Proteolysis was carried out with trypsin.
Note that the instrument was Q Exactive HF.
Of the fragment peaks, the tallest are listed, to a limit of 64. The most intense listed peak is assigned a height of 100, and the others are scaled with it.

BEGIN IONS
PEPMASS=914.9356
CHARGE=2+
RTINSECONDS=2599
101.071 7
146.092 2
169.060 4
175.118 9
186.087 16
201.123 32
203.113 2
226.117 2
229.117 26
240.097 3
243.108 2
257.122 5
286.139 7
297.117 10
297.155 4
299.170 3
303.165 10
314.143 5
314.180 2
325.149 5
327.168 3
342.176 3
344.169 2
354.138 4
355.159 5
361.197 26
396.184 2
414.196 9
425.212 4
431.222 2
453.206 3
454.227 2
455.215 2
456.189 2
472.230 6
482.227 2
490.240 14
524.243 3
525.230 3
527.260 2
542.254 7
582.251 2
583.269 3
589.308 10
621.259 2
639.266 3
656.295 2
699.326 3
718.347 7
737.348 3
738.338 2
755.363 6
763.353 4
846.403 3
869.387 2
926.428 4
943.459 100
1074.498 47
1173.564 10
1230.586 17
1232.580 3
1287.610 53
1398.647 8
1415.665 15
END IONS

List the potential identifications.
1. DLGQQGGVMPQEVEWR	99%

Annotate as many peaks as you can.
mz,ion
175.118,y_1
361.197,y_2
490.240,y_3
589.308,y_4
718.347,y_5
846.403,y_6
943.459,y_7
1074.498,y_8
1173.564,y_9
1230.586,y_10
1287.610,y_11
1415.665,y_12
229.117,b_2
286.139,b_3
414.196,b_4
542.254,b_5
656.295,b_7
755.363,b_8
344.169,y_2-NH3
472.230,y_3-H2O
926.428,y_7-NH3
1398.647,y_12-NH3
699.326,y_12-H2O++
396.184,b_4-H2O
524.243,b_5-H2O
525.230,b_5-NH3
582.251,b_6-NH3
639.266,b_7-NH3
737.348,b_8-H2O
738.338,b_8-NH3
201.123,a_2
186.087,int. GQ
226.117,int. PQ
243.108,int. QGG
257.122,int. QQ
299.170,int. LGQ
314.143,int. GQQ
342.176,int. QGGV
355.159,int. PQE
454.227,int. PQEV
583.269,int. PQEVE
101.071,immonium Q

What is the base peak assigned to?
m/z 943.459 = y_7; the last 7 residues (PQEVEWR), charge 1+.

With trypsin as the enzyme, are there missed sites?
No missed sites.

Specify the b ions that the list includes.
b2, b3, b4, b5, b7 and b8.

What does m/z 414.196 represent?
You are looking at b_4 at m/z 414.196, which corresponds to the first 4 residues (DLGQ), charge 1+.